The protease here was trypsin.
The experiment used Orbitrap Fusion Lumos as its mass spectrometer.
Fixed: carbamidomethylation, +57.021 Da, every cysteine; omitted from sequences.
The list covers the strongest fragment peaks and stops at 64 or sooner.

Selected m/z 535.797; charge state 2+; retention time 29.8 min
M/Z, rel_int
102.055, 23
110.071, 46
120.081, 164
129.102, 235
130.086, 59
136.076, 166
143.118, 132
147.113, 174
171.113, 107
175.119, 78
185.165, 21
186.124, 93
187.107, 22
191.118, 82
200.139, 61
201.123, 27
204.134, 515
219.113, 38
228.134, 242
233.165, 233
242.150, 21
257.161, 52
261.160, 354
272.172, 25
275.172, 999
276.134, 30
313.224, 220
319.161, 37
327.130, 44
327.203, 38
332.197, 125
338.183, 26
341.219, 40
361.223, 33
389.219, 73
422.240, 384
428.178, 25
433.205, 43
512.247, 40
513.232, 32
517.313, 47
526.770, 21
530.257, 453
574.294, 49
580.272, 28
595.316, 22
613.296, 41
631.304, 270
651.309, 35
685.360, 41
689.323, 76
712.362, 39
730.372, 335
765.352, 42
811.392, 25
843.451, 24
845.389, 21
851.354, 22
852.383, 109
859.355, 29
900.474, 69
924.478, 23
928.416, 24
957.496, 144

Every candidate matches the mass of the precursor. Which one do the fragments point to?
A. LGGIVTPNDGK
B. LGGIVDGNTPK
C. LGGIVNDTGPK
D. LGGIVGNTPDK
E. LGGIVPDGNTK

Candidate A: LGGIVTPNDGK. Compare the matched b and y ions: 14 for A, 11 for B, 11 for C, 12 for D and 11 for E.

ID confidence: 99%
Fragment matches: y1-H2O at 129.102; y1-NH3 at 130.086; a2 at 143.118; y1 at 147.113; b2 at 171.113; y2-H2O at 186.124; y2-NH3 at 187.107; a3 at 200.139; internal VT at 201.123; y2 at 204.134; b3 at 228.134; a4 at 313.224; y3 at 319.161; internal PND at 327.130; internal GGIV at 327.203; b4 at 341.219; internal TPND at 428.178; y4 at 433.205; y5-H2O at 512.247; y5-NH3 at 513.232; y5 at 530.257; y6-H2O at 613.296; y6 at 631.304; y7-H2O at 712.362; y7 at 730.372; y8 at 843.451; y9 at 900.474; b10 at 924.478; y10 at 957.496